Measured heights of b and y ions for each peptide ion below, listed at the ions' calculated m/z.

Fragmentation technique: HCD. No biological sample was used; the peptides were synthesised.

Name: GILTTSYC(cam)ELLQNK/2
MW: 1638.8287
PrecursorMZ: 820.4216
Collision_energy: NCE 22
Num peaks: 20
147.113 160 y1
171.113 146 b2
261.156 243 y2
284.197 323 b3
385.245 323 b4
389.214 318 y3
486.292 108 b5
502.298 224 y4
573.324 112 b6
615.382 78 y5
678.827 218 y11^2
735.369 557 y12^2
904.456 278 y7
1067.519 999 y8
1138.545 104 b10
1154.551 493 y9
1251.629 149 b11
1255.599 432 y10
1356.646 351 y11
1379.688 120 b12

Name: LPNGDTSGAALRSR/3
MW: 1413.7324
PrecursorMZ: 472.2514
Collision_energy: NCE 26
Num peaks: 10
175.119 23 y1
211.144 111 b2
325.187 26 b3
365.720 27 y7^2
409.236 48 y8^2
459.759 166 y9^2
517.273 79 y10^2
545.784 388 y11^2
602.805 999 y12^2
651.331 708 y13^2

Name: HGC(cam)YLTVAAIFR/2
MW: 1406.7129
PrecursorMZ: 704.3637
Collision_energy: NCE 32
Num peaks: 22
175.119 176 y1
195.088 653 b2
322.187 45 y2
355.118 156 b3
435.271 32 y3
451.713 30 b8^2
506.309 83 y4
518.182 140 b4
577.346 215 y5
631.266 118 b5
676.414 166 y6
732.313 33 b6
777.462 497 y7
831.382 46 b7
890.546 379 y8
902.419 54 b8
973.456 88 b9
1053.609 438 y9
1086.540 47 b10
1213.640 605 y10
1233.609 37 b11
1270.661 999 y11

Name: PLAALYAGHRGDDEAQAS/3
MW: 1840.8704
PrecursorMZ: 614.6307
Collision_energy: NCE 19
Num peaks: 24
177.087 244 y2
211.144 93 b2
282.181 30 b3
305.146 38 y3
353.218 11 b4
376.183 11 y4
447.745 7 b9^2
466.302 13 b5
505.225 12 y5
525.796 11 b10^2
543.234 7 y10^2
611.820 19 b12^2
629.366 11 b6
669.333 61 b13^2
688.795 17 y13^2
700.403 7 b7
733.855 90 b14^2
745.337 12 y14^2
769.373 351 b15^2
780.856 32 y15^2
816.374 236 y16^2
833.403 999 b16^2
868.921 254 b17^2
872.916 46 y17^2

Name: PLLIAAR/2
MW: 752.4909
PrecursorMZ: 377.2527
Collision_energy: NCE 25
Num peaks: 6
175.119 76 y1
211.144 470 b2
324.228 91 b3
430.277 431 y4
543.361 999 y5
656.445 366 y6

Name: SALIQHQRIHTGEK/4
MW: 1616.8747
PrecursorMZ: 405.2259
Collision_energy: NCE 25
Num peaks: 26
147.113 50 y1
159.076 198 b2
217.616 4 y4^2
272.160 26 b3
276.155 6 y2
286.145 3 y5^2
333.177 16 y3
369.200 19 y9^3
411.886 41 y10^3
420.738 22 y7^2
429.242 5 b11^3
434.225 38 y4
449.581 351 y11^3
484.767 71 y8^2
487.276 999 y12^3
491.264 4 b13^3
510.955 241 y13^3
553.297 247 y9^2
571.283 16 y5
592.836 15 b10^2
617.326 439 y10^2
643.360 12 b11^2
673.868 214 y11^2
684.367 8 y6
730.410 11 y12^2
968.527 7 y8

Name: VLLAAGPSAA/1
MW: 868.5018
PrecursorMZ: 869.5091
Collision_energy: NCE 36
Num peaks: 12
161.092 72 y2
213.160 999 b2
248.124 161 y3
326.244 577 b3
345.177 820 y4
397.281 164 b4
402.198 319 y5
468.318 22 b5
473.235 66 y6
525.340 29 b6
544.273 35 y7
657.357 8 y8